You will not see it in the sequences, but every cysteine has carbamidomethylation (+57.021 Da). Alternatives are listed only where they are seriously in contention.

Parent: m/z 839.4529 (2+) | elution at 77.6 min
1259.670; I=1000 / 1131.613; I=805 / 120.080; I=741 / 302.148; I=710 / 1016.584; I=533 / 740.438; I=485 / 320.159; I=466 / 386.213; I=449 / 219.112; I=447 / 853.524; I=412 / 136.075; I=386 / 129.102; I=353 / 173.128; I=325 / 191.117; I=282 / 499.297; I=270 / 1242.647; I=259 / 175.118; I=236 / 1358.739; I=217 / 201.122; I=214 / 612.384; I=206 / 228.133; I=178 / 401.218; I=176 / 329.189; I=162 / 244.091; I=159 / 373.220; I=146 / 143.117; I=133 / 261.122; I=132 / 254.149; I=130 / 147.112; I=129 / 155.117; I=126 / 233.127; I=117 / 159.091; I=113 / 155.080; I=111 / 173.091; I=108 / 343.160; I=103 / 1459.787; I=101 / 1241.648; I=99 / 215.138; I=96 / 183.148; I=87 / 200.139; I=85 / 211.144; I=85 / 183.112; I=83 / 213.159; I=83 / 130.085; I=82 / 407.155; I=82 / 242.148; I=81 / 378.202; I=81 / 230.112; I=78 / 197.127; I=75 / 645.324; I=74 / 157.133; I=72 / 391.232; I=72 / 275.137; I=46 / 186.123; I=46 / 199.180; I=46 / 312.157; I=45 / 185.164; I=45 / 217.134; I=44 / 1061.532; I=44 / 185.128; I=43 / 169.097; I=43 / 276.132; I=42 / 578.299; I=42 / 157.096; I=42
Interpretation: FATVQDYIQLLGGPR
Assignment confidence: almost certain
Modifications: none
Theoretical neutral mass: 1676.8886 Da
Precursor error: +1.6 ppm
Matched intensity: 78%
Cleavages seen: 12 of 14
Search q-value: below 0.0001
Precursor neutral mass: 1676.891 Da
Assigned peaks:
1259.670; I=1000 y11 / 1131.613; I=805 y10 / 120.080; I=741 imm. F / 302.148; I=710 b3-18 / 1016.584; I=533 y9 / 740.438; I=485 y7 / 320.159; I=466 b3 / 386.213; I=449 y4 / 219.112; I=447 b2 / 853.524; I=412 y8 / 136.075; I=386 imm. Y / 129.102; I=353 none / 173.128; I=325 int TV-28 / 191.117; I=282 a2 / 499.297; I=270 y5 / 1242.647; I=259 y11-17 / 175.118; I=236 y1 / 1358.739; I=217 y12 / 201.122; I=214 int TV / 612.384; I=206 y6 / 228.133; I=178 int VQ / 401.218; I=176 b4-18 / 329.189; I=162 y3 / 244.091; I=159 int QD / 373.220; I=146 none / 143.117; I=133 none / 261.122; I=132 none / 254.149; I=130 none / 147.112; I=129 none / 155.117; I=126 none / 233.127; I=117 none / 159.091; I=113 none / 155.080; I=111 int GP / 173.091; I=108 int AT / 343.160; I=103 int VQD / 1459.787; I=101 y13 / 1241.648; I=99 y11-18 / 215.138; I=96 none / 183.148; I=87 none / 200.139; I=85 int VQ-28 / 211.144; I=85 none / 183.112; I=83 int TV-18 / 213.159; I=83 none / 130.085; I=82 none / 407.155; I=82 int QDY / 242.148; I=81 int IQ / 378.202; I=81 none / 230.112; I=78 none / 197.127; I=75 none / 645.324; I=74 none / 157.133; I=72 none / 391.232; I=72 none / 275.137; I=46 none / 186.123; I=46 none / 199.180; I=46 none / 312.157; I=45 none / 185.164; I=45 none / 217.134; I=44 none / 1061.532; I=44 none / 185.128; I=43 none / 169.097; I=43 none / 276.132; I=42 none / 578.299; I=42 none / 157.096; I=42 none

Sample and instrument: Organism(s): Phaeodactylum tricornutum. For digestion, trypsin was used. Mass spectrometer used: Q Exactive Plus.